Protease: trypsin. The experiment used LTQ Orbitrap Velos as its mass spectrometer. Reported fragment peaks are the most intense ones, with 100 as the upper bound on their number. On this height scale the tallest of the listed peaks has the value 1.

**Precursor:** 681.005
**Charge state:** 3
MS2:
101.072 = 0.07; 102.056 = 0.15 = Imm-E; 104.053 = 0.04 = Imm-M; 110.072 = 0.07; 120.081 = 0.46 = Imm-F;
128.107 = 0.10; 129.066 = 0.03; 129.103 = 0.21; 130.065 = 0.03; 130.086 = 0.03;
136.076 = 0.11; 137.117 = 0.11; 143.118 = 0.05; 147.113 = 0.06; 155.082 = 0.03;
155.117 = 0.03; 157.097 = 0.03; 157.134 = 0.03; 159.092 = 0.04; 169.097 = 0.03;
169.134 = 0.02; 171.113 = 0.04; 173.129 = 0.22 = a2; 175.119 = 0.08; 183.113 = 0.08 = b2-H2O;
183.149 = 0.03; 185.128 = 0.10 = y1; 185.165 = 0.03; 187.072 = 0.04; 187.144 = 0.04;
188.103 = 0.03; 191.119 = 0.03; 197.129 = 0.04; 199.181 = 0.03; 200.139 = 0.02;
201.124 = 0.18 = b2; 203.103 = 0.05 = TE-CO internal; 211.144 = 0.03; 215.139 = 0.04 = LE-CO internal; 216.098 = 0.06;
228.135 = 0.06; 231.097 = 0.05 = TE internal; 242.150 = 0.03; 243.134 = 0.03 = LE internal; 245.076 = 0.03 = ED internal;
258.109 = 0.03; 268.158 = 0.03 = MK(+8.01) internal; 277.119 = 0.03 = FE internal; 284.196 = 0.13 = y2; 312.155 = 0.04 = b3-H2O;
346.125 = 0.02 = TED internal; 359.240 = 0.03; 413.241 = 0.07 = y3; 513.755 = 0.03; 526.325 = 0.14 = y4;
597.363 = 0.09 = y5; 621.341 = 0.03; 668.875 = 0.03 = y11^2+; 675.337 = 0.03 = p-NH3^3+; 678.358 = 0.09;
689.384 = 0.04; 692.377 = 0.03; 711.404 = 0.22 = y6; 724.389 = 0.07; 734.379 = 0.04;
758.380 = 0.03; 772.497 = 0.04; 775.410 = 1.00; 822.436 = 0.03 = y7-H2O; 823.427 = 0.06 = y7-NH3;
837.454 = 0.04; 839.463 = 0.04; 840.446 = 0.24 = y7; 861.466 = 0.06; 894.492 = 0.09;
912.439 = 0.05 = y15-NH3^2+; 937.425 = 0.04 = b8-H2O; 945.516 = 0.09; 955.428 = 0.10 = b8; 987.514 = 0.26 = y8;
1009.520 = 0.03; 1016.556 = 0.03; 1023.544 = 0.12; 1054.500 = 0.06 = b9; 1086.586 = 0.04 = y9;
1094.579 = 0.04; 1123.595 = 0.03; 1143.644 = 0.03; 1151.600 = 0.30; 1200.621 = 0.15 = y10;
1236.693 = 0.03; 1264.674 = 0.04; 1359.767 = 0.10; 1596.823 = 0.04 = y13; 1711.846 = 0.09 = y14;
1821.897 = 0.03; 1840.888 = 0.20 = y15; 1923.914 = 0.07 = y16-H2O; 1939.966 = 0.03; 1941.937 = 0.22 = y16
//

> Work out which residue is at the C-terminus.
The residue is arginine (R).

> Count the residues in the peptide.
Length: 17 residues.

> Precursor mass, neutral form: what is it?
In daltons, 2039.993, from (m/z − 1.00728) × 3.

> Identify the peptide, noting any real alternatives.
VTEDEMK(+8.01)NVFENALEVR(+10.01) 99%

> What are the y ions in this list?
y1, y2, y3, y4, y5, y6, y7, y8, y9, y10, y11, y13, y14, y15 and y16.

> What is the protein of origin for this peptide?
Nucleolin (NCL, P15771), residues 382 to 398.